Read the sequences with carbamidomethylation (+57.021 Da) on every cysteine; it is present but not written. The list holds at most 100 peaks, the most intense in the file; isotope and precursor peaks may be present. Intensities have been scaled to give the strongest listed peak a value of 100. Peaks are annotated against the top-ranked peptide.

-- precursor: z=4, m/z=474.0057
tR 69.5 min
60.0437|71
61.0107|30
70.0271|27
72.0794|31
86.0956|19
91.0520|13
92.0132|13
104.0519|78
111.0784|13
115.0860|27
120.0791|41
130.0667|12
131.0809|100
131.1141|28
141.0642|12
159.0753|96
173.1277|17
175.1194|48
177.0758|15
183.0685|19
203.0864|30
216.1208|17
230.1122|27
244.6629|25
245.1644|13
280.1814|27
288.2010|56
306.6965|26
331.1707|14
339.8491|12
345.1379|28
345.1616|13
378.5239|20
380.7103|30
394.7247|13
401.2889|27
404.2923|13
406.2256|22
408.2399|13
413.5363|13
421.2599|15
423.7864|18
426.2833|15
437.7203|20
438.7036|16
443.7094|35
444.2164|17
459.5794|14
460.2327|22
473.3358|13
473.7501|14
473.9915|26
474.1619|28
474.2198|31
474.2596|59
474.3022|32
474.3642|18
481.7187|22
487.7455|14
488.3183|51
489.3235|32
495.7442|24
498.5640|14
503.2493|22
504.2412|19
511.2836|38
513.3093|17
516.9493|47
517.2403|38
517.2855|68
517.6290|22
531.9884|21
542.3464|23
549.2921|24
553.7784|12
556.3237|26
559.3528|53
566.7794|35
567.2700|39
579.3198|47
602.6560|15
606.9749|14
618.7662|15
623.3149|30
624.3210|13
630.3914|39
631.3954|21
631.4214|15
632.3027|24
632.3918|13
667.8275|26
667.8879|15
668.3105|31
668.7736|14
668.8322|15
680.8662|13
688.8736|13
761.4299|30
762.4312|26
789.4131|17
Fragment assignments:
- 60.0437: a1+
- 72.0794: immonium V
- 86.0956: immonium L/I
- 104.0519: immonium M
- 120.0791: immonium F
- 131.0809: a2+
- 141.0642: b2-H2O+
- 159.0753: b2+
- 175.1194: y1+
- 203.0864: internal MA
- 230.1122: b3+
- 244.6629: y4++
- 245.1644: y4++ isotope
- 280.1814: y5++
- 288.2010: y2+
- 306.6965: y6-H2O++
- 345.1379: b4+
- 345.1616: b10+++
- 401.2889: y3+
- 443.7094: b9++
- 488.3183: y4+
- 489.3235: y4+ isotope
- 516.9493: y14+++
- 517.2403: b10++
- 517.2855: y14+++ isotope
- 559.3528: y5+
- 566.7794: b11++
- 602.6560: y17+++
- 630.3914: y6+
- 631.3954: y6+ isotope
- 632.3027: b12++
- 667.8275: b13++
- 688.8736: y12-H2O++
- 761.4299: y7+
- 762.4312: y7+ isotope
Top hit: SAADPGHLHFVMAASILR
Reliability: good, 90%
Other candidates: -
PTMs: none
Elemental formula: C84H133N25O23S
Error: +11.1 ppm
From protein: E1 ubiquitin-activating enzyme (L484_011695, W9QQR2)
Residues: 792-809
Observed mass: 1891.994 Da
Termini: one end was not made by the enzyme

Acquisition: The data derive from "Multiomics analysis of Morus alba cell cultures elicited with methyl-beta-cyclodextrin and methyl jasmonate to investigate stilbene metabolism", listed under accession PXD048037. The biological source of the sample is Morus alba. Sample conditions: material: suspension culture cells; extract: total protein, phenol extraction, tryptic digest; time: 48 h. Digestion enzyme: trypsin. Instrument: 6550 iFunnel Q-TOF LC/MS, CID.